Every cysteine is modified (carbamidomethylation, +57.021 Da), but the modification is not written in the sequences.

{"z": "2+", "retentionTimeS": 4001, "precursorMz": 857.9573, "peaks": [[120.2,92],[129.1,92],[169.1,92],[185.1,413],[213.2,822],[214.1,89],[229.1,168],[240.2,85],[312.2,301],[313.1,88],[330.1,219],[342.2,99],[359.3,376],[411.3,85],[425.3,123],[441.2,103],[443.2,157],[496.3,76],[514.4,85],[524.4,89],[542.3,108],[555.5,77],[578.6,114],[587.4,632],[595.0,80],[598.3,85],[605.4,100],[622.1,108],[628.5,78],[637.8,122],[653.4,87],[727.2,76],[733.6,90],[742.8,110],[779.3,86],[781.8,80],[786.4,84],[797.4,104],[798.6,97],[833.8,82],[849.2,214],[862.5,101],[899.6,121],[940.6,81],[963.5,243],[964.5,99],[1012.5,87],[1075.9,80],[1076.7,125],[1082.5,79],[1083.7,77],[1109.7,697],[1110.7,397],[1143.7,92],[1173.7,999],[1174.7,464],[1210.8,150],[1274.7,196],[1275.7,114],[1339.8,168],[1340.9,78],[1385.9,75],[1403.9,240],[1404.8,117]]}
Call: VLVETPLTEM(ox)NLPSR
P(correct): 99%
Calculated mass: 1713.8971 Da; Precursor error: +1.7 ppm; Cleavages seen: 8 of 14; Source protein: Uncharacterized protein (TGME49_240510, S8GFU2); Location: 606-620; Taxon: Toxoplasma gondii
Fragment annotation:
- 1173.7: y10
- 213.2: b2
- 587.4: y10^2
- 1174.7: y10 iso1
- 185.1: a2
- 359.3: y3
- 312.2: b3
- 963.5: y8
- 1403.9: y12
- 849.2: prec-18^2
- 1274.7: y11
- 1339.8: b12-17
- 1076.7: y9
- 1404.8: y12 iso1
- 1275.7: y11 iso1
- 542.3: b5
- 441.2: b4
- 862.5: y7
- 964.5: y8 iso1
- 342.2: y3-17
- 524.4: b5-18
- 514.4: a5
- 1340.9: b12-17 iso1
- 1385.9: y12-18

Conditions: Species: Toxoplasma gondii. Proteolysis: trypsin. These spectra were measured on Orbitrap Eclipse. Fragment m/z values are accurate only to about 0.5.